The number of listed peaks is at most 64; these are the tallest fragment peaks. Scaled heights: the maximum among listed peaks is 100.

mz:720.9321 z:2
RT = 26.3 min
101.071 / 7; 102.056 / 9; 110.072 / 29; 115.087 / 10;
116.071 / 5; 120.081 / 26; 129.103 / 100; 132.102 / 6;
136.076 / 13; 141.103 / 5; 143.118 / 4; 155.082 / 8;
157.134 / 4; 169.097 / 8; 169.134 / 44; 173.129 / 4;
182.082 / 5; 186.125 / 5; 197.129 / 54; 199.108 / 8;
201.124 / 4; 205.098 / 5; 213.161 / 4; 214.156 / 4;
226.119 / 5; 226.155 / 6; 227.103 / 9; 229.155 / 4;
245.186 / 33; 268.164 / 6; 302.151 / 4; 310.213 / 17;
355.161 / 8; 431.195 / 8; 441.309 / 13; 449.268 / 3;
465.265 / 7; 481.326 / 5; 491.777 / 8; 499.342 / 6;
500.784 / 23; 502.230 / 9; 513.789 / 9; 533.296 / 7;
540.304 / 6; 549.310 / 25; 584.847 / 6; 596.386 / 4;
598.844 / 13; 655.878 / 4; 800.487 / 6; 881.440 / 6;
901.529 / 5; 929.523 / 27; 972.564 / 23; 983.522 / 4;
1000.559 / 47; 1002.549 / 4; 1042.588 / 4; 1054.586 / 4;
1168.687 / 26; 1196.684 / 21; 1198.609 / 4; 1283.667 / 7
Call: KRLTPGFEAPVLL - 99%
Mods: none | Molecular formula: C68H113N17O17 | Intensity explained: 48% | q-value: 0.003 | Taxon: Nitrospira moscoviensis | Neutral mass: 1439.850 Da | Order taken from the database: K1-T4, G6-F7
Fragment assignments: 102.06 [imm. E], 120.08 [imm. F], 132.10 [y1], 245.19 [y2], 268.16 [APV internal], 302.15 [PGF internal], 310.21 [PVL internal], 431.20 [PGFE internal], 441.31 [y4], 465.27 [b8++], 481.33 [b4-H2O], 491.78 [b9-H2O++], 499.34 [b4], 500.78 [b9++], 502.23 [PGFEA internal], 540.30 [b10-H2O++], 549.31 [b10++], 596.39 [b5], 598.84 [b11++], 800.49 [b7], 901.53 [a8], 929.52 [b8], 972.56 [a9], 1000.56 [b9], 1168.69 [a11], 1196.68 [b11]

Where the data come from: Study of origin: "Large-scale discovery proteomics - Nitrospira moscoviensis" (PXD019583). The biological material was derived from Nitrospira moscoviensis. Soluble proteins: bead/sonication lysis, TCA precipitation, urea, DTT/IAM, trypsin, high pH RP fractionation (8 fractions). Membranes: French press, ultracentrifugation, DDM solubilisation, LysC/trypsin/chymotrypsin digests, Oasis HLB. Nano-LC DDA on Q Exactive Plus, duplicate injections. Sample conditions: strain: M-1; genome: NZ_CP011801.1; material: cells; medium: NOB mineral salts medium with nitrite; setting: membrane bioreactor, steady state; extract: membrane protein fraction (DDM solubilised). For digestion, chymotrypsin was used.